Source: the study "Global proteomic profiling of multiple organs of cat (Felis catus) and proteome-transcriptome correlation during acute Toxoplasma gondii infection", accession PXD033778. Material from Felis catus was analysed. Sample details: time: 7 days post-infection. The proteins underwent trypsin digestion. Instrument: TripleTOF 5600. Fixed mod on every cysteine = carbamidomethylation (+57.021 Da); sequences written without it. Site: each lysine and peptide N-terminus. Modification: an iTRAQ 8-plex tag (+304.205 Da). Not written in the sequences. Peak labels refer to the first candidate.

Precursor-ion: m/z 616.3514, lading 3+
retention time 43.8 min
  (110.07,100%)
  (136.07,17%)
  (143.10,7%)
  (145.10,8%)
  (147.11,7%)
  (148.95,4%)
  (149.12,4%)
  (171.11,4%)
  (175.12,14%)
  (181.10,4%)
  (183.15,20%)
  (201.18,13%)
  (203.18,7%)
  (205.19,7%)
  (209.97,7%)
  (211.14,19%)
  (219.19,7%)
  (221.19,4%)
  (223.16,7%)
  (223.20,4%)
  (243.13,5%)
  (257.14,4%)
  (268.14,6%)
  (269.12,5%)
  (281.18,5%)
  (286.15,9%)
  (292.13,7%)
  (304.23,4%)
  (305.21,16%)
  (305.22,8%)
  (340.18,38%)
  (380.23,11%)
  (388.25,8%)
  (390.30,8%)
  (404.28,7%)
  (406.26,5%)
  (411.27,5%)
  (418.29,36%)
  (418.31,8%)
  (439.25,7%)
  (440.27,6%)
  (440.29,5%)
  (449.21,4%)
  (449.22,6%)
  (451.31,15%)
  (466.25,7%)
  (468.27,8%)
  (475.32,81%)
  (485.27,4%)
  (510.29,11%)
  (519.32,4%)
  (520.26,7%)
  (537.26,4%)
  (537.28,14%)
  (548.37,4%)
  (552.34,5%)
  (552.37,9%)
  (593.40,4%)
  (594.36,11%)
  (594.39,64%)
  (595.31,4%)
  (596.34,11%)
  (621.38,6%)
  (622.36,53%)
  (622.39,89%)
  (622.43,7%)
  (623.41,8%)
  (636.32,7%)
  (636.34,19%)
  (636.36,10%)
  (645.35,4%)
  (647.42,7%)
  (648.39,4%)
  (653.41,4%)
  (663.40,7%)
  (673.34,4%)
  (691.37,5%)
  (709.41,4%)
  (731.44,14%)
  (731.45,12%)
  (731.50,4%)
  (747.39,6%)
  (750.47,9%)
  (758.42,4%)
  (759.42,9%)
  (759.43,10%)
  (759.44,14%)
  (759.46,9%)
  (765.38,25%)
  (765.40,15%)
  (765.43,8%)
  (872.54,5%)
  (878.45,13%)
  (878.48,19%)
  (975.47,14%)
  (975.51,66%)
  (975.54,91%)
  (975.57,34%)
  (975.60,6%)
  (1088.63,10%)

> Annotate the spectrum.
y1	175.12
y3	466.25
y4	537.28
y5	636.34
y6	765.38
y7	878.48
y8	975.54
y9	1088.63
b1	418.29
b2	475.32
b3	622.39
b4	759.44
b4(2+)	380.23
b5	872.54
y2-17	286.15
y4-17	520.26
a1	390.30
a3	594.39
a4	731.45
int. VA	171.11
imm. H	110.07
imm. Y	136.07

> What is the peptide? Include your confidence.
LGFHLPLEVAYQR - high